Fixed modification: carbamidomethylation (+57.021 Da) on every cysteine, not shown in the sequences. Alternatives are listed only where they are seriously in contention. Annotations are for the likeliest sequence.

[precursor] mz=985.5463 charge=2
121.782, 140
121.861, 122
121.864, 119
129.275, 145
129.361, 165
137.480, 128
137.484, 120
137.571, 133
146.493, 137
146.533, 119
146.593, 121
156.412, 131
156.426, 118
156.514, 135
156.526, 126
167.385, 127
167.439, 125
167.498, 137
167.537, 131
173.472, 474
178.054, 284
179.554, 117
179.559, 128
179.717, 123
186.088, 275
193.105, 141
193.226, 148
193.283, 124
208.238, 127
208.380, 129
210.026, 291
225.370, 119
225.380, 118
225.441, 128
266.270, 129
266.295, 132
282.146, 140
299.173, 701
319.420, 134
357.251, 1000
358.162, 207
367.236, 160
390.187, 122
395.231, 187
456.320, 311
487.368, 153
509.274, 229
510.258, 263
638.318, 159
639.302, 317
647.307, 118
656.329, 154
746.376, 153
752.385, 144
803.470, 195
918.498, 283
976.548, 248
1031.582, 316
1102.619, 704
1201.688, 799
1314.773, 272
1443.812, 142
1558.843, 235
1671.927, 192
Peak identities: 357.251 [y3 +PIK]; 456.320 [y4 +V]; 803.470 [y7 +AFE]; 918.498 [y8 +D]; 1031.582 [y9 +L]; 1102.619 [y10 +A]; 1201.688 [y11 +V]; 1314.773 [y12 +I]; 1443.812 [y13 +E]; 1558.843 [y14 +D]; 1671.927 [y15 +L]; 186.088 [b2 +QG]; 299.173 [b3 +I]; 656.329 [b6 +LDE]; 282.146 [b3-17]; 395.231 [b4-17]; 509.274 [b5-18]; 510.258 [b5-17]; 638.318 [b6-18]; 639.302 [b6-17]; 752.385 [b7-17]; 976.548 [p-18^2]; 358.162 [int LDE]
Leading candidate: QGILDEIVALDAFEVPIK [0.99]
Mods: none | Chemical formula: C91H148N20O28 | Calculated mass: 1969.0772 Da | Mass error: +0.4 ppm | Explained intensity: 55% | Backbone bonds with an ion: 12 of 17 | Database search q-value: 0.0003 | Species: Kuenenia stuttgartiensis | Measured neutral mass: 1969.078 Da | Specificity: one end was not made by the enzyme | Stretches of unproven order: Q1-G2, A12-E14, P16-K18

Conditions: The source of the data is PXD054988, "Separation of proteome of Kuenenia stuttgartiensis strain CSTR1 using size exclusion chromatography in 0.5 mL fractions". The analysed material came from Candidatus Kuenenia stuttgartensis. Conditions of this sample: run type: fraction series; strain: CSTR1; material: cell extract; extract: size exclusion fraction F3 (0.5 mL); fraction: F3. The proteins underwent trypsin digestion. Fragmentation by HCD; spectra measured on Orbitrap Fusion.